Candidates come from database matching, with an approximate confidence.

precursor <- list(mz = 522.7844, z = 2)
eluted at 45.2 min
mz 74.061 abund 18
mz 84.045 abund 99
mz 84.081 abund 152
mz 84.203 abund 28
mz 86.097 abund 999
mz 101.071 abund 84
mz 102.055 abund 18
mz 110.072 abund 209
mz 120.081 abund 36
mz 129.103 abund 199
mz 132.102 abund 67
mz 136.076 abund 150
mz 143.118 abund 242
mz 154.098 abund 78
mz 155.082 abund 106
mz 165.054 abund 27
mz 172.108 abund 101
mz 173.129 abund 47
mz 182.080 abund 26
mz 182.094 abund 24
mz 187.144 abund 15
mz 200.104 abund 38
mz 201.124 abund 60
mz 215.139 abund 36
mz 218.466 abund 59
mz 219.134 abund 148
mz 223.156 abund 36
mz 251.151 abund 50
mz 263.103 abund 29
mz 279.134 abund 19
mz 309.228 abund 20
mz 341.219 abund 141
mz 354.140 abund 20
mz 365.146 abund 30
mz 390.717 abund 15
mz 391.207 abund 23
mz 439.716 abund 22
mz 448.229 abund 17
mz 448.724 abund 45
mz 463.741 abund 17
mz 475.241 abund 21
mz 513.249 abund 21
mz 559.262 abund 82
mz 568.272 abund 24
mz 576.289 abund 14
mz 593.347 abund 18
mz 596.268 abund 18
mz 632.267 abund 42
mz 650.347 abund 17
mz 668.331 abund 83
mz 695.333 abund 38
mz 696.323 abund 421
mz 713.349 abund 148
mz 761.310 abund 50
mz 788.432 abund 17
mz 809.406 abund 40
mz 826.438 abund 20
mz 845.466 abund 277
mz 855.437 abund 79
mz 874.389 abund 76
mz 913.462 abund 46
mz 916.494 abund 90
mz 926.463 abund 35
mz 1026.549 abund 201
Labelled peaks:
- imm. Q-NH3, 84.045
- imm. L/I, 86.097
- a1, 101.071
- imm. H, 110.072
- y1, 132.102
- imm. Y, 136.076
- a2, 172.108
- b2-H2O, 182.094
- b2, 200.104
- y2-H2O, 201.124
- y2, 219.134
- HI-CO internal, 223.156
- HI internal, 251.151
- b8-H2O^2, 448.229
- b8-NH3^2, 448.724
- b5-NH3, 559.262
- b5, 576.289
- b6-H2O, 695.333
- b6-NH3, 696.323
- b6, 713.349
- y6, 788.432
- b7-NH3, 809.406
- b7, 826.438
- y7, 845.466
- b8, 913.462
- y8, 916.494
Candidates:
1. QAGYRHISL | 0.99
PTMs: none; Formula: C46H73N15O13; Calculated mass: 1043.5512 Da; Precursor mass error: +2.9 ppm; Share of listed intensity explained: 61%; From protein: 1-phosphatidylinositol 4,5-bisphosphate phosphodiesterase beta-4 (PLCB4, Q15147); Position in protein: 793-801

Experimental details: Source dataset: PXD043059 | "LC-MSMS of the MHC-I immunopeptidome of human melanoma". In terms of species, the sample is from Homo sapiens. Recorded for this sample: extract: MHC class I immunoprecipitated peptides. Measurement was carried out with no protease digestion. Acquired on orbitrap.